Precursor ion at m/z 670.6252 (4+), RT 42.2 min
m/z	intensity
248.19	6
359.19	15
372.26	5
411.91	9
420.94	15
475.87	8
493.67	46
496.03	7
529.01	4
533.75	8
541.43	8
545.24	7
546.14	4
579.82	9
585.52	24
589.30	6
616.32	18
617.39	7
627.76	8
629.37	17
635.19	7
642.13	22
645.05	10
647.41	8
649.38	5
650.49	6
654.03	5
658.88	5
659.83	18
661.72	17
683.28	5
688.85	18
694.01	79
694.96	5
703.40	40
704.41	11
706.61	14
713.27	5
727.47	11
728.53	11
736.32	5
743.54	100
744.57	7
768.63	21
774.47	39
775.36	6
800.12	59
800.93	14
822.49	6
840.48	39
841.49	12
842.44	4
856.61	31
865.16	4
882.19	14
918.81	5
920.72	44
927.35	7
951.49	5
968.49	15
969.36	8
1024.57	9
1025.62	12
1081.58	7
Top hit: [TMT6plex]-ERVESLSQVEVILQHSAADIAR
ID confidence: 99%
PTMs: a TMT 6/10/11-plex tag on the N-terminus
Formula: C112[13C]4H196N33[15N]O38
Calculated monoisotopic mass: 2678.4554 Da
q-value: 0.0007
From protein: Laminin subunit beta-1 (LAMB1, P07942)
Position in protein: 1549-1570
Taxon: Homo sapiens
Order taken from the database: E1-E4, S5-V9, A18-R22
Matched peaks:
743.54 → b11^2
694.01 → b10^2
800.12 → b12^2
920.72 → b14^2
703.40 → y7
840.48 → y8
774.47 → y21^3 or b19^3
856.61 → b13^2
659.83 → b15^3
688.85 → b16^3
616.32 → y6
629.37 → b9^2
968.49 → y9
359.19 → y3 or b1
420.94 → y8^2
841.49 → y8+i
704.41 → y7+i
579.82 → b8^2 or y16^3
541.43 → y10^2
647.41 → y12^2
969.36 → y9+i
1081.58 → y10
617.39 → y6+i
545.24 → y5
822.49 → y8-H2O
951.49 → y9-NH3
372.26 → b4^2

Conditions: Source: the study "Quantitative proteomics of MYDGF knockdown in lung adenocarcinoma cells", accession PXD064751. Source organism: Homo sapiens. Protein in TEABC, TCEP reduction, MMTS alkylation, trypsin digestion, TMT 6-plex labelling and pooling; SCX fractionation then nano reversed-phase C18 LC-MS/MS on an Orbitrap Fusion Lumos. Enzyme: trypsin. Fragment spectra were generated by CID and measured on Orbitrap Fusion Lumos. Low-resolution MS/MS; allow 0.5 m/z on fragment masses.